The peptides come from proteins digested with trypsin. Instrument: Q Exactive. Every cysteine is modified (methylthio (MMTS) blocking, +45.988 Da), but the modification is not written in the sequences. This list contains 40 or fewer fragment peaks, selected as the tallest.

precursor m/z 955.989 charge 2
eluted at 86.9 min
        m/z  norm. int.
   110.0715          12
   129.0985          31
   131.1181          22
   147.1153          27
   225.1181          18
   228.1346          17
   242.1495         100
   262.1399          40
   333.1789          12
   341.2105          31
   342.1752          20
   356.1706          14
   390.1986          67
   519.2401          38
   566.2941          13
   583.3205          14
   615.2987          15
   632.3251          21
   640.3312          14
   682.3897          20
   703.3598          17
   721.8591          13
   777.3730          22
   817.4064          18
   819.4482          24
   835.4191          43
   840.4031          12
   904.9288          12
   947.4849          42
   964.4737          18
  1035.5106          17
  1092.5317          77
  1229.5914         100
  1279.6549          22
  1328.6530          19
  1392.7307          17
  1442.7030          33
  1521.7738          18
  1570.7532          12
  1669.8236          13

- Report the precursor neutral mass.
  It comes to 1909.963 Da, via (m/z − 1.00728) × 2.

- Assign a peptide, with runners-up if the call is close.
  - LQVQNVHGAFNALEGADK [near certain]

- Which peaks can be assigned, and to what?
  147.12,y1
262.14,y2
333.18,y3
390.20,y4
519.24,y5
632.33,y6
703.36,y7
817.41,y8
964.47,y9
1035.51,y10
1092.53,y11
1229.59,y12
615.30,y12²⁺
1328.65,y13
1442.70,y14
721.86,y14²⁺
1570.75,y15
1669.82,y16
835.42,y16²⁺
242.15,b2
583.32,b5
682.39,b6
819.45,b7
1279.65,b12
640.33,b12²⁺
1392.73,b13
1521.77,b14
777.37,y15-NH3²⁺
566.29,b5-NH3
947.48,parent-NH3²⁺
228.13,QV internal
342.18,VQN internal
110.07,immonium H

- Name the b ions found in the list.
  b2, b5, b6, b7, b12, b13 and b14.

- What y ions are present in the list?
  y1, y2, y3, y4, y5, y6, y7, y8, y9, y10, y11, y12, y13, y14, y15 and y16.